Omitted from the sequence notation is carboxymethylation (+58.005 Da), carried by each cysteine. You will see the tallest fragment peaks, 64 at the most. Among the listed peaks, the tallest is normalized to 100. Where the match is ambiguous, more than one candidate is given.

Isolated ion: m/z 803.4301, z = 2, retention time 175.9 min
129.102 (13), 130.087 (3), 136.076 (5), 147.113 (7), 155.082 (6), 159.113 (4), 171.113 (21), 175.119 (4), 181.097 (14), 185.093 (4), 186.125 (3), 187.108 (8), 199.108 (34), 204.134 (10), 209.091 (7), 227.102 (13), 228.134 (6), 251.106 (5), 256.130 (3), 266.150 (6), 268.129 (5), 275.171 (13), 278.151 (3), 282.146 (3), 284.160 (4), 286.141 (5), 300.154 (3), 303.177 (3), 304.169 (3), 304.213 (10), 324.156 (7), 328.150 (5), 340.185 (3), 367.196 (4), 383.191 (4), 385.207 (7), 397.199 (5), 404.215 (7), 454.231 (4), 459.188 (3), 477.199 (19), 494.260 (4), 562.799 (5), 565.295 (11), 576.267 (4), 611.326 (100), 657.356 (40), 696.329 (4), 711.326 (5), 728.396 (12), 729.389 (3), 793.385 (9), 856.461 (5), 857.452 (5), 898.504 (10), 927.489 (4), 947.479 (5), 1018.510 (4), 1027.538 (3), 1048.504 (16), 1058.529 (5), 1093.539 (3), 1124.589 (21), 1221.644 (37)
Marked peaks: 611.326: y_13++, 657.356: y_7, 1221.644: y_13, 199.108: internal PT, 171.113: internal GL, 1124.589: y_12, 181.097: internal PT-H2O, 129.102: y_1-H2O, 275.171: y_3, 227.102: internal PE, 728.396: y_8, 565.295: internal PPEGLA, 204.134: y_2, 898.504: y_10, 187.108: b_2, 147.113: y_1, 385.207: b_4, 404.215: y_4, 324.156: internal PPE, 209.091: internal PE-H2O, 266.150: b_3-H2O, 155.082: internal PG, 562.799: y_12++, 268.129: internal SPT-H2O, 286.141: internal SPT, 185.093: internal SP, 159.113: a_2, 494.260: internal PPEGL, 367.196: b_4-H2O, 383.191: internal SPTP, 284.160: b_3, 454.231: internal PGVEA, 130.087: y_1-NH3, 1027.538: y_11, 186.125: y_2-H2O, 282.146: internal EGL-H2O, 300.154: internal EGL
Likeliest peptide: VSPTPPEGLAPGVEAGK - very strong
PTMs: none
Elemental formula: C71H116N18O24
Theoretical neutral mass: 1604.8410 Da
Error: +2.9 ppm
Backbone bonds with an ion: 12 of 16
Precursor neutral mass: 1604.846 Da

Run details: Species listed for the study: Callithrix jacchus and Mus musculus. The sample: health: normal; time: adult; extract: postsynaptic density fraction. Proteins were cut into peptides with trypsin. Measured on Q Exactive HF-X (HCD).